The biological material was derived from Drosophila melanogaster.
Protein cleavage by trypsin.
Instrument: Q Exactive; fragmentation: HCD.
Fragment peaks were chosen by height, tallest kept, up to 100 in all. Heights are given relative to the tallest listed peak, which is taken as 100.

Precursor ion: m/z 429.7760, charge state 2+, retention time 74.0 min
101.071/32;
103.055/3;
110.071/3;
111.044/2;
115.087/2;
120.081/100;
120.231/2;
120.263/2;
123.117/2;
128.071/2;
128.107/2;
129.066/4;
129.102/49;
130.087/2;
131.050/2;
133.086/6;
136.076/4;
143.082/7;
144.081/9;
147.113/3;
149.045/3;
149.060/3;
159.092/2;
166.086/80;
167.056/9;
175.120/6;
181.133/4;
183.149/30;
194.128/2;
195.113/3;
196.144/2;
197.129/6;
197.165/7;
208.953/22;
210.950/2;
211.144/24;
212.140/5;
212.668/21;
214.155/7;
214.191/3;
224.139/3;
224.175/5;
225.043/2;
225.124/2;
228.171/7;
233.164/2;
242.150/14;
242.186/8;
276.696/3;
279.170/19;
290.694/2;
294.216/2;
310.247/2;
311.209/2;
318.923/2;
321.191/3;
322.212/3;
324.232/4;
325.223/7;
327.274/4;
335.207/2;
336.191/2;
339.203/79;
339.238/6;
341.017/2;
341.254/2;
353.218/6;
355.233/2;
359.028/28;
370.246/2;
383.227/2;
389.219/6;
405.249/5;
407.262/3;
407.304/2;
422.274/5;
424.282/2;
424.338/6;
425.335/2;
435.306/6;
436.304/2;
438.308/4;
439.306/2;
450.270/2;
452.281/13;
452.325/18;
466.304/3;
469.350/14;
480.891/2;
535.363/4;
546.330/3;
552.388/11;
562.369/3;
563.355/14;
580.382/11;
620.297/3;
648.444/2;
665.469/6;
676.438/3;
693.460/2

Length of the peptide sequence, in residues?
Number of residues: 7.

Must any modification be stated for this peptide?
No, there is none to report.

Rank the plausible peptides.
#1 KLPIQLF	probable

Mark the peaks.
  120.081 immonium F
  166.086 y_1
  339.203 internal PIQ
  101.071 immonium Q
  279.170 y_2
  452.325 b_4
  563.355 b_5-NH3
  580.382 b_5
  552.388 a_5
  242.186 b_2
  665.469 a_6
  339.238 b_3
  389.219 y_3-H2O
  224.175 b_2-H2O
  676.438 b_6-NH3
  562.369 b_5-H2O
  214.191 a_2
  322.212 b_3-NH3
  693.460 b_6
  290.694 b_5^2
  355.233 internal IQL

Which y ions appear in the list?
y1 and y2.

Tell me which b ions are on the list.
b2, b3, b4, b5 and b6.

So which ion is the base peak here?
The identity of the m/z 120.081 peak is immonium F: the immonium ion of phenylalanine.

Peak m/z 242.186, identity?
The peak at m/z 242.186 is b_2: the first 2 residues (KL), charge 1+.